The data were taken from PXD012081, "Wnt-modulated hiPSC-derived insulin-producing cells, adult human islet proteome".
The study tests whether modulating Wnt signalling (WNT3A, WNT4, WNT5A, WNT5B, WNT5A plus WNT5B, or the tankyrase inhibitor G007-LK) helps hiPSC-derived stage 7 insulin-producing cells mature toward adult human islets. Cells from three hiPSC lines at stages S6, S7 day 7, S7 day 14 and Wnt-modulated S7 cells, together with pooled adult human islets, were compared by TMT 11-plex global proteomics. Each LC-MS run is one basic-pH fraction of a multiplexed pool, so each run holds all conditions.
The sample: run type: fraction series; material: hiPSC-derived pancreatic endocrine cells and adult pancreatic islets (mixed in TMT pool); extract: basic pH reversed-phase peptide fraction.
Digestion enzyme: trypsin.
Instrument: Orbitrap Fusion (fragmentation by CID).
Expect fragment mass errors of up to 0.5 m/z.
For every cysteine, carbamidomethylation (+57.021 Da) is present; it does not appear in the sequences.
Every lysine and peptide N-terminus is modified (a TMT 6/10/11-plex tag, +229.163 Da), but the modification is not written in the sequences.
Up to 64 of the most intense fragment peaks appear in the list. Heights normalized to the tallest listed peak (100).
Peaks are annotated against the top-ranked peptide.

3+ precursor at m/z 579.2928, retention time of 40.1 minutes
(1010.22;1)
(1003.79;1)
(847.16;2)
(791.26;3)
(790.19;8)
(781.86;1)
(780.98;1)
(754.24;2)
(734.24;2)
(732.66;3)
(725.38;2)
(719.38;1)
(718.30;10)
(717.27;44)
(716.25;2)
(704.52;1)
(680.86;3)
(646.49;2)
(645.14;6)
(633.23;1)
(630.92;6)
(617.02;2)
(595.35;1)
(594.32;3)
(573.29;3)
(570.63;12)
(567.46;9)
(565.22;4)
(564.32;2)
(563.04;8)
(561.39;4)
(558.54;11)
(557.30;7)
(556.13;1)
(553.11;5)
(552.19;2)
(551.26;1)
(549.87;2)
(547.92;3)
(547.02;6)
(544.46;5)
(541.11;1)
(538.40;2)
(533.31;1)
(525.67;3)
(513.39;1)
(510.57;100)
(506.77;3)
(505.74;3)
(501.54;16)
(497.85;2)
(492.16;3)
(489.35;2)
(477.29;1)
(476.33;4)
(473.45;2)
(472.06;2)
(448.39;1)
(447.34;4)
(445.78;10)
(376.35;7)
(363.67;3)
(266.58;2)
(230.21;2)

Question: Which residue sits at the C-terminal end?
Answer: R, that is, arginine.

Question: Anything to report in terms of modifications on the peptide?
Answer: No, there is none to report.

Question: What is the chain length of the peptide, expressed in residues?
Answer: 12 residues.

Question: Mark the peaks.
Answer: 476.33 = y_4, 445.78 = y_7^2 +REE, 510.57 = y_8^2 +E, 567.46 = y_9^2 +D, 489.35 = b_2 +MQ, 717.27 = b_4 +ID, 630.92 = b_8^2, 501.54 = y_8-H2O^2 or b_6^2, 477.29 = y_4 M+1, 718.30 = b_4 M+1

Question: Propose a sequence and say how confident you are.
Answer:
1. MQIDEREEFGPR (0.99)

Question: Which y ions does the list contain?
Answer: y4, y7, y8 and y9.

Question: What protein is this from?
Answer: G patch domain-containing protein 1 (GPATCH1, Q9BRR8), residues 822 to 833.